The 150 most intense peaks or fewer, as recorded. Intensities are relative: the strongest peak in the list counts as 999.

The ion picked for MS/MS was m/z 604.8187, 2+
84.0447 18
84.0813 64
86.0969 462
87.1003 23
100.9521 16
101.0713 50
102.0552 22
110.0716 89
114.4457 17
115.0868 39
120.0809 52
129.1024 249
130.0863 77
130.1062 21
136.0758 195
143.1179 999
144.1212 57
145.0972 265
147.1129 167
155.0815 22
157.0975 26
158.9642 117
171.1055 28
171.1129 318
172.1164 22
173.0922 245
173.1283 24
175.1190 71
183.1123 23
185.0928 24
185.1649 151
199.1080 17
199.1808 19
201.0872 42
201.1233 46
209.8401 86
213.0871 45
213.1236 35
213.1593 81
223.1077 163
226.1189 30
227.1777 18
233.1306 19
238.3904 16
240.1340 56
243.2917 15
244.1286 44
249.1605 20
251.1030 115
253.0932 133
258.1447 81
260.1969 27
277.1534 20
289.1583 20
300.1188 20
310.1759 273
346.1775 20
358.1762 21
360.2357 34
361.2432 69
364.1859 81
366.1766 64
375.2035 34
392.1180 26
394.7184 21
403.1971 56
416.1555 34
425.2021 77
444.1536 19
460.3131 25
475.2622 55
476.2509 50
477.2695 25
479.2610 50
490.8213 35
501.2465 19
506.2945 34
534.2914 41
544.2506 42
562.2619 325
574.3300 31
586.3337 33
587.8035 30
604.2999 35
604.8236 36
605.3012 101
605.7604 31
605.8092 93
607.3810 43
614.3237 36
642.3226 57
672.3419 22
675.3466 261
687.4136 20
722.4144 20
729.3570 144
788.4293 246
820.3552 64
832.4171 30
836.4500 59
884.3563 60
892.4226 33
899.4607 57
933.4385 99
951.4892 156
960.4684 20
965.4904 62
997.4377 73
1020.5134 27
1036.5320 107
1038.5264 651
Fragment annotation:
| m/z | ion |
|---|---|
| 143.12 | a2 |
| 1038.53 | y8 |
| 86.10 | immonium L/I |
| 562.26 | y4 |
| 171.11 | b2 |
| 310.18 | y2 |
| 675.35 | y5 |
| 129.10 | y1-H2O |
| 788.43 | y6 |
| 136.08 | immonium Y |
| 147.11 | y1 |
| 223.11 | internal-SY-CO |
| 951.49 | y7 |
| 253.09 | internal-HD |
| 251.10 | internal-SY |
| 110.07 | immonium H |
| 364.19 | internal-ISY |
| 258.14 | b3 |
| 130.09 | y1-NH3 |
| 425.20 | y3 |
| 366.18 | internal-LHD |
| 84.08 | immonium K-NH3 |
| 144.12 | a2 iso1 |
| 899.46 | b8 |
| 403.20 | b4-H2O |
| 240.13 | b3-H2O |
| 479.26 | internal-LLHD |
| 476.25 | y7^2+ |
| 201.12 | internal-IS |
| 544.25 | y4-H2O |
| 534.29 | b5 |
| 416.16 | internal-HDY |
| 506.29 | a5 |
| 1020.51 | y8-H2O |
| 477.27 | internal-ISYL |
| 173.13 | internal-IS-CO |
| 87.10 | immonium L/I iso1 |
| 183.11 | internal-IS-H2O |
| 172.12 | b2 iso1 |
| 394.72 | y6^2+ |
| 130.11 | y1-H2O iso1 |
| 277.15 | internal-YL |
| 346.18 | internal-ISY-H2O |
| 249.16 | internal-YL-CO |
Proposed peptide: GISYLLHDYK 0.99
PTMs: none | Elemental formula: C57H85N13O16 | Monoisotopic mass: 1207.6237 Da | Error: -0.7 ppm | Cleavages seen: 8 of 9 | From protein: Large ribosomal subunit protein eL21 (rpl21e, A0A060HKS5) | Protein positions: 23-32 | Order taken from the database: G1-I2

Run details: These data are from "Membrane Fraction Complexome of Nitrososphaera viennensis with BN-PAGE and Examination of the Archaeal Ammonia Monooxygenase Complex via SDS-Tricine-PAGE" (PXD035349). This sample is of Nitrososphaera viennensis EN76 origin. The digesting enzyme was trypsin. Analysis was carried out on Q Exactive HF. Peaks come from MaxQuant's processed lists, in which most multiply charged fragments are given as 1+.